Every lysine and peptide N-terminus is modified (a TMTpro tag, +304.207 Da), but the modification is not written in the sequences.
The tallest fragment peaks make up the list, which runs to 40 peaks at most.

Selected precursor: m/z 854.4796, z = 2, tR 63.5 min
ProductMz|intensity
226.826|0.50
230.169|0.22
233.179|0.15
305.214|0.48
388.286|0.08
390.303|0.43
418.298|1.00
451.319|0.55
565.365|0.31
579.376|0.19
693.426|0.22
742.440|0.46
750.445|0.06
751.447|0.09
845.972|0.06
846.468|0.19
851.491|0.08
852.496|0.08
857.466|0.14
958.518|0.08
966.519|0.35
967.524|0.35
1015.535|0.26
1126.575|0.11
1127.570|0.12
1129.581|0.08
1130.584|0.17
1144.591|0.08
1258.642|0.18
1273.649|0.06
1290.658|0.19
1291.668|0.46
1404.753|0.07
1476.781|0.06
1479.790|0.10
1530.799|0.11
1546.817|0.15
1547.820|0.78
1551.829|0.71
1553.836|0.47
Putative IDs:
#1 IFQGTDYQK [near certain]
Modifications: only the fixed ones | Chemical formula: C66[13C]14H124N14[15N]4O22 | Intensity explained: 55% | Backbone bonds with an ion: 8 of 8 | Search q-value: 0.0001
Peak assignments:
451.319  y1
579.376  y2
742.440  y3
857.466  y4
958.518  y5
1015.535  y6
1290.658  y8
418.298  b1
565.365  b2
693.426  b3
750.445  b4
851.491  b5
966.519  b6
1129.581  b7
1126.575  y7-NH3
390.303  a1
845.972  prec-NH3^2+
305.214  intact tag
852.496  b5 M+1
967.524  b6 M+1
1127.570  y7-NH3 M+1

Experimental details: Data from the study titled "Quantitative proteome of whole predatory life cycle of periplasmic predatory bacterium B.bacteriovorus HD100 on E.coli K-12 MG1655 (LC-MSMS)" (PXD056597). The sample analysed here came from Bdellovibrio bacteriovorus HD100. Sample conditions: strain: HD100 and K-12 MG1655; material: cell pellet; genotype: wild type; medium: Ca/HEPES buffer. Digested with trypsin. These spectra were measured on Orbitrap Fusion Lumos.